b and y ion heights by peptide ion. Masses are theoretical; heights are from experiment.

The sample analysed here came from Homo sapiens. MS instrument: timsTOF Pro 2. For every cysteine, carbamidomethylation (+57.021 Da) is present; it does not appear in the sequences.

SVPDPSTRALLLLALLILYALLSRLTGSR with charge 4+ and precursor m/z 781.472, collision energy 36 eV
284.160	23	b3
388.722	47	y7(2+)
445.264	21	y8(2+)
533.304	40	y5
537.325	100	y10(2+)
618.857	85	y11(2+)
625.859	36	b12(2+)
675.399	26	y12(2+)
682.401	21	b13(2+)
717.919	6	b14(2+)
731.941	71	y13(2+)
788.483	55	y14(2+)
845.025	68	y15(2+)
880.543	31	y16(2+)
887.545	16	b17(2+)
993.627	17	y18(2+)
1024.542	6	b10
1137.626	21	b11
1349.790	6	y12
1362.847	14	y25(2+)

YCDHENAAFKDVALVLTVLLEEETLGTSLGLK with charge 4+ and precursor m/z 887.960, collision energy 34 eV
317.218	48	y3
430.302	100	y4
517.334	18	y5
618.382	38	y6
675.404	72	y7
761.325	82	b13(2+)
788.488	57	y8
867.401	20	b15(2+)
889.535	18	y9
923.943	36	b16(2+)
1018.578	66	y10
1024.001	18	b18(2+)
1080.543	51	b19(2+)
1147.620	89	y11
1389.747	90	y13

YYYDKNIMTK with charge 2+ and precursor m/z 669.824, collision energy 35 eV
327.134	12	b2
379.201	48	y3
492.285	32	y4
605.224	65	b4
606.328	100	y5
733.319	31	b5
734.423	38	y6
847.362	26	b6
849.450	26	y7
960.446	29	b7
1012.513	66	y8
1175.577	32	y9
1192.534	25	b9

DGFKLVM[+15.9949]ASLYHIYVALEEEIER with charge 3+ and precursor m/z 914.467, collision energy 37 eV
546.288	28	y4
675.331	100	y5
689.845	40	b12(2+)
804.373	12	y6
932.478	25	y15(2+)
969.513	14	b17(2+)
1087.563	27	y9
1241.623	12	b11
1250.626	50	y10

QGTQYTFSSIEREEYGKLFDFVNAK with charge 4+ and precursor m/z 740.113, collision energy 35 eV
287.135	78	b3
332.193	51	y3
431.261	47	y4
477.258	32	y8(2+)
541.306	53	y9(2+)
569.816	45	y10(2+)
578.330	64	y5
651.348	100	y11(2+)
679.305	14	b6
693.357	50	y6
840.425	59	y7
922.963	41	y15(2+)
953.509	18	y8
1002.969	32	b17(2+)
1138.625	55	y10
1140.071	59	y19(2+)
1190.595	14	y20(2+)
1272.126	49	y21(2+)

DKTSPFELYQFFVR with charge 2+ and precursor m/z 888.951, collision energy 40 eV
244.129	100	b2
345.177	58	b3
421.256	36	y3
432.209	37	b4
568.324	58	y4
676.330	15	b6
696.383	33	y5
805.373	30	b7
859.446	15	y6
918.457	42	b8
972.530	30	y7
1081.520	63	b9
1101.573	15	y8
1248.641	15	y9
1345.694	88	y10
1432.726	48	y11
1503.715	49	b12

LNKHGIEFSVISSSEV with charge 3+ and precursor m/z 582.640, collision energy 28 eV
470.256	100	b8(2+)
508.225	25	y5
513.772	45	b9(2+)
550.310	11	b5
563.306	68	b10(2+)
619.848	42	b11(2+)
663.364	20	b12(2+)
706.880	21	b13(2+)
759.894	37	y14(2+)
792.436	11	b7
816.915	67	y15(2+)
1026.537	9	b9
1125.605	35	b10
1253.626	21	y12

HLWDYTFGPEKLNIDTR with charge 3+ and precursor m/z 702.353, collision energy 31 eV
276.167	18	y2
543.301	58	y9(2+)
552.257	73	b4
731.405	25	y6
834.915	40	y14(2+)
927.955	76	y15(2+)
984.497	18	y16(2+)
988.542	73	y8
1085.595	100	y9